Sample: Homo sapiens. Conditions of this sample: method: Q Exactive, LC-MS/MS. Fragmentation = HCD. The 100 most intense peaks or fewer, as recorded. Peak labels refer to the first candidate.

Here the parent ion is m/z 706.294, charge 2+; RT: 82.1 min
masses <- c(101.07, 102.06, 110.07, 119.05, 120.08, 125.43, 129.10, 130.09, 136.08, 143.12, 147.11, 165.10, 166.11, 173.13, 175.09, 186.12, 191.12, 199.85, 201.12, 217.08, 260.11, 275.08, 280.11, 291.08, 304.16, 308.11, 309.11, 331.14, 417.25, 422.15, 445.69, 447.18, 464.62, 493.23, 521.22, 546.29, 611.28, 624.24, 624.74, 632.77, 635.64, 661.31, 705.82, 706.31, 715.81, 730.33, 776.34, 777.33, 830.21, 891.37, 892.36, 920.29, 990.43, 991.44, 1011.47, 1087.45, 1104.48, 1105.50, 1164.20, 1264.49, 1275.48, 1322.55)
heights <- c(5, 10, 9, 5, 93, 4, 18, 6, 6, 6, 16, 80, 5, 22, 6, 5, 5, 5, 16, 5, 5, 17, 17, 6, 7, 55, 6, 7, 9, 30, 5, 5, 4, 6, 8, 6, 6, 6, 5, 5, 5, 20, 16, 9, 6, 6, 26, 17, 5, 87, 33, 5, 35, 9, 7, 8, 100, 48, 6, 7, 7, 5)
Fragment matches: 304.16 y2 | 417.25 y3 | 546.29 y4 | 661.31 y5 | 776.34 y6 | 891.37 y7 | 990.43 y8 | 1104.48 y9 | 308.11 b2 | 422.15 b3 | 521.22 b4 | 632.77 b10^2 | 1087.45 y9-NH3 | 280.11 a2 | 275.08 internal C(+57.02)N | 102.06 immonium E | 120.08 immonium F | 309.11 b2+i | 991.44 y8+i
Peptide: FC(+57.02)NVDDDELRE [99%]
Modifications: carbamidomethylation on C2
Molecular formula: C57H86N16O24S
Bond coverage: 9 of 10
From protein: Cullin-associated NEDD8-dissociated protein 1 (CAND1, Q86VP6)
Protein's organism: Homo sapiens
Observed mass: 1410.573 Da
Residues whose order the peaks leave open: F1-C2